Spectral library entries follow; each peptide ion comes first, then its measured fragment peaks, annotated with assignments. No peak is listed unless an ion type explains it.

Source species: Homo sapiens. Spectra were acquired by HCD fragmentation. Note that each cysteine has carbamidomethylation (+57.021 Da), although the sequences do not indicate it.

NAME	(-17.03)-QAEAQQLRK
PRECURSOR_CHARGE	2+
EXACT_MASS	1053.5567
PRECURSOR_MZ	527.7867
|MZ|rel. int. %|annotation|
|---:|---:|---:|
|129.103|12|y1-H2O|
|147.113|13|y1|
|155.082|42|a2|
|183.078|49|b2|
|200.104|13|int AQ|
|201.089|22|int AE|
|284.124|10|a3|
|303.215|33|y2|
|312.120|100|b3|
|328.201|12|y5-NH3++|
|355.161|9|a4|
|372.231|11|y6++|
|383.159|27|b4|
|416.304|11|y3|
|427.748|8|y7-H2O++|
|519.279|27|precursor-NH3++|
|544.363|76|y4|
|655.392|36|y5-NH3|
|672.420|54|y5|
|743.456|55|y6|
|872.497|7|y7|
|908.467|11|b8|
$$$$
Certainty: firm

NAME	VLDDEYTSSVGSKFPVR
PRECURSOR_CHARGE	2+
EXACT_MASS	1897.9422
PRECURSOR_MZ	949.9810
|MZ|rel. int. %|annotation|
|---:|---:|---:|
|136.076|17|Imm-Y|
|175.120|24|y1|
|185.166|33|a2|
|213.161|11|b2|
|229.120|5|int LD|
|231.062|13|int DD|
|245.077|14|int DE|
|265.119|6|int YT|
|344.150|18|int LDD|
|354.214|12|y3-NH3|
|360.105|23|int DDE|
|371.242|71|y3|
|408.141|12|int DEY|
|443.212|6|b4|
|473.188|12|int LDDE|
|501.286|6|y4-NH3|
|518.311|47|y4|
|523.171|10|int DDEY|
|646.409|12|y5|
|664.350|10|y12++|
|728.879|6|y13++|
|733.440|17|y6|
|786.399|10|y14++|
|790.460|100|y7|
|889.533|32|y8|
|900.452|4|y16++|
|976.563|54|y9|
|1045.579|4|y10-H2O|
|1063.595|81|y10|
|1146.636|4|y11-H2O|
|1164.638|77|y11|
|1327.705|25|y12|
|1328.714|26|y12 M+1|
|1456.735|5|y13|
|1686.812|5|y15|
$$$$
Certainty: firm